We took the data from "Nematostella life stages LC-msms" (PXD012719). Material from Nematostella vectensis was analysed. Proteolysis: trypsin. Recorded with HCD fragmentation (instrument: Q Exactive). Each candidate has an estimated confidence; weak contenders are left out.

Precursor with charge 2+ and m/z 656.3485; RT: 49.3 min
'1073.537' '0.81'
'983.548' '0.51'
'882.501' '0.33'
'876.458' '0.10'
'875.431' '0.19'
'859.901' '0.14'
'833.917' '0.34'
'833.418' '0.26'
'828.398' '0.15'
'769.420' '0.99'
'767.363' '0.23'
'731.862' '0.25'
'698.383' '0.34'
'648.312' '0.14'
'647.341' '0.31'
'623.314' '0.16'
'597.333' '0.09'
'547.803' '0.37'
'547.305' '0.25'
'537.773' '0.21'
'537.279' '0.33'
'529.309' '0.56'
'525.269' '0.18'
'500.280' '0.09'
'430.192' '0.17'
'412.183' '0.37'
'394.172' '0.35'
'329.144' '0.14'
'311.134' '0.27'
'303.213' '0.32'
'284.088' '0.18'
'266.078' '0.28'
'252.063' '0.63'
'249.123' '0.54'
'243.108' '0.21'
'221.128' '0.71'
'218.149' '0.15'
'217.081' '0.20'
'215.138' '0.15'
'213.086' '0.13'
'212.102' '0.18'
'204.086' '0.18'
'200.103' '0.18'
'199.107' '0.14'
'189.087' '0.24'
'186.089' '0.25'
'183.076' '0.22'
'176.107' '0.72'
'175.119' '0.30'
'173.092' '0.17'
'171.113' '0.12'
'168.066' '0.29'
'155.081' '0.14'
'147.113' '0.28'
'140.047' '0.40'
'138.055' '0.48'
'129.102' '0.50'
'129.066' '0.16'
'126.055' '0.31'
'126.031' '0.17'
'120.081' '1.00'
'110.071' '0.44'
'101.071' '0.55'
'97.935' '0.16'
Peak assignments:
m/z 147.113: y1 +K
m/z 218.149: y2 +A
m/z 597.333: y5 +EHL
m/z 698.383: y6 +T
m/z 769.420: y7 +A
m/z 882.501: y8 +I
m/z 983.548: y9 +T
m/z 329.144: b3 +EAQ
m/z 430.192: b4 +T
m/z 129.102: y1-H2O
m/z 547.305: y10-H2O²⁺
m/z 183.076: b2-H2O
m/z 311.134: b3-H2O
m/z 412.183: b4-H2O
m/z 525.269: b5-H2O
m/z 173.092: a2
m/z 647.341: p-H2O²⁺
m/z 101.071: immonium Q
m/z 110.071: immonium H
Match: EAQTIATEHLAK, high, 99%
Precursor mass error: -0.4 ppm
Matched intensity: 32%
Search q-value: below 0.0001
Protein match: 14-3-3 domain-containing protein (NEMVEDRAFT_v1g104509, A7S4S2)
Position in protein: 154-165
Measured neutral mass: 1310.682 Da
Stretches of unproven order: E1-Q3, E8-L10